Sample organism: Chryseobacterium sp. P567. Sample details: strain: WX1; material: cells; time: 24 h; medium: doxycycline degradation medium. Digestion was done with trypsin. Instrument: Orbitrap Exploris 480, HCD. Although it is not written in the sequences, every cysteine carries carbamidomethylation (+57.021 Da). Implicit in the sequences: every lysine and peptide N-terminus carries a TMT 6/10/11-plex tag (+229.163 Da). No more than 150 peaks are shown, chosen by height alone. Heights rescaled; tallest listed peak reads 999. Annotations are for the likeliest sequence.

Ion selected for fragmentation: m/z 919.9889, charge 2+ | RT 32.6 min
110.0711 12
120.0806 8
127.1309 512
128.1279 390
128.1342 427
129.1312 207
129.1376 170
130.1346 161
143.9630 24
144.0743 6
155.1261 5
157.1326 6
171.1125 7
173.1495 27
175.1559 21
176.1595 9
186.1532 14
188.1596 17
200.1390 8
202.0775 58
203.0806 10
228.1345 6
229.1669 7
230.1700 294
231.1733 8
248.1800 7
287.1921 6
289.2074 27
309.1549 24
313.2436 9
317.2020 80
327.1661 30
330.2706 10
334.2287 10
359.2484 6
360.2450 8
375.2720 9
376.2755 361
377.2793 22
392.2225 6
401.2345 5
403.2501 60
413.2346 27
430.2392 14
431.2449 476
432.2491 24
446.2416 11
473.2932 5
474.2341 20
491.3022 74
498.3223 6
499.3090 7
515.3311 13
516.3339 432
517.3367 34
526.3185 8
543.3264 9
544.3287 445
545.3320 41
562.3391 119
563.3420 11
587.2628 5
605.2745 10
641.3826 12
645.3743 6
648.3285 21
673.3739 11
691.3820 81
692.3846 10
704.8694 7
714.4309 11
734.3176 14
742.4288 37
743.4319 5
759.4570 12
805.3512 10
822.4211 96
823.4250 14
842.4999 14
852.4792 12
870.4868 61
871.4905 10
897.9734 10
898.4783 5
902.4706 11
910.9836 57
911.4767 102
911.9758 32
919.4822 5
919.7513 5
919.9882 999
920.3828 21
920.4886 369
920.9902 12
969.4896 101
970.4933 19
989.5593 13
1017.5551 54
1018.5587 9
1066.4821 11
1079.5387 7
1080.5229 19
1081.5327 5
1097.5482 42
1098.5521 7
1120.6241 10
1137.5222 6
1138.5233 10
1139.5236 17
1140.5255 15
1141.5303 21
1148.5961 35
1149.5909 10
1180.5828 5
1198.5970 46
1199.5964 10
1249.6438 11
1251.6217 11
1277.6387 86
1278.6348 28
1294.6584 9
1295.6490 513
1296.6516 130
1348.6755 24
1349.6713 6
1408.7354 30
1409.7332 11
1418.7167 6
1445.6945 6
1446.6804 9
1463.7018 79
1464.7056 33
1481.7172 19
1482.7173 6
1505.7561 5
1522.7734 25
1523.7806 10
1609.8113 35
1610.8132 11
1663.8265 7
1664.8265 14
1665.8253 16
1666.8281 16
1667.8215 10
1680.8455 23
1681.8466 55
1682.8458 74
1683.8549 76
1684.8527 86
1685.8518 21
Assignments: 376.2755 (y1 +K), 491.3022 (y2 +D), 562.3391 (y3 +A), 691.3820 (y4 +E), 822.4211 (y5 +M), 969.4896 (y6 +F), 1097.5482 (y7 +Q), 1198.5970 (y8 +T), 1295.6490 (y9 +P), 648.3285 (y9(2+)), 1408.7354 (y10 +I), 704.8694 (y10(2+)), 1522.7734 (y11 +N), 317.2020 (b1 +S), 431.2449 (b2 +N), 544.3287 (b3 +I), 641.3826 (b4 +P), 742.4288 (b5 +T), 870.4868 (b6 +Q), 1017.5551 (b7 +F), 1148.5961 (b8 +M), 1277.6387 (b9 +E), 1348.6755 (b10 +A), 1463.7018 (b11 +D), 359.2484 (y1-17), 473.2932 (y2-18), 673.3739 (y4-18), 1079.5387 (y7-18), 1080.5229 (y7-17), 1180.5828 (y8-18), 1505.7561 (y11-17), 413.2346 (b2-18), 526.3185 (b3-18), 852.4792 (b6-18), 1445.6945 (b11-18), 1446.6804 (b11-17), 289.2074 (a1), 403.2501 (a2), 516.3339 (a3), 714.4309 (a5), 989.5593 (a7), 1249.6438 (a9), 910.9836 (precursor-18(2+)), 911.4767 (precursor-17(2+)), 919.9882 (precursor(2+)), 200.1390 (int(NI-28)), 228.1345 (int(NI)), 309.1549 (int(PTQ-18)), 327.1661 (int(PTQ)), 474.2341 (int(PTQF)), 605.2745 (int(PTQFM)), 734.3176 (int(PTQFME)), 120.0806 (imm(F)), 230.1700 (whole tag), 127.1309 (tag reporter), 128.1279 (tag reporter), 128.1342 (tag reporter), 129.1312 (tag reporter), 129.1376 (tag reporter), 130.1346 (tag reporter), 231.1733 (whole tag isotope), 377.2793 (y1 isotope), 432.2491 (b2 isotope), 517.3367 (a3 isotope), 545.3320 (b3 isotope), 563.3420 (y3 isotope), 692.3846 (y4 isotope), 743.4319 (b5 isotope), 823.4250 (y5 isotope), 871.4905 (b6 isotope), 911.9758 (precursor-17(2+) isotope), 920.4886 (precursor(2+) isotope), 920.9902 (precursor(2+) 2nd isotope), 970.4933 (y6 isotope), 1018.5587 (b7 isotope), 1081.5327 (y7-17 isotope), 1098.5521 (y7 isotope), 1149.5909 (b8 isotope), 1199.5964 (y8 isotope), 1278.6348 (b9 isotope), 1296.6516 (y9 isotope), 1349.6713 (b10 isotope), 1409.7332 (y10 isotope), 1464.7056 (b11 isotope), 1523.7806 (y11 isotope)
Match: SNIPTQFMEADK
Probability correct: 0.99
Modified residues: only the fixed ones
Formula: C75[13C]8H133N17[15N]2O25S
Calculated mass: 1837.9650 Da
Precursor mass error: -0.9 ppm
Share of listed intensity explained: 88%
Backbone bonds with an ion: 11 of 11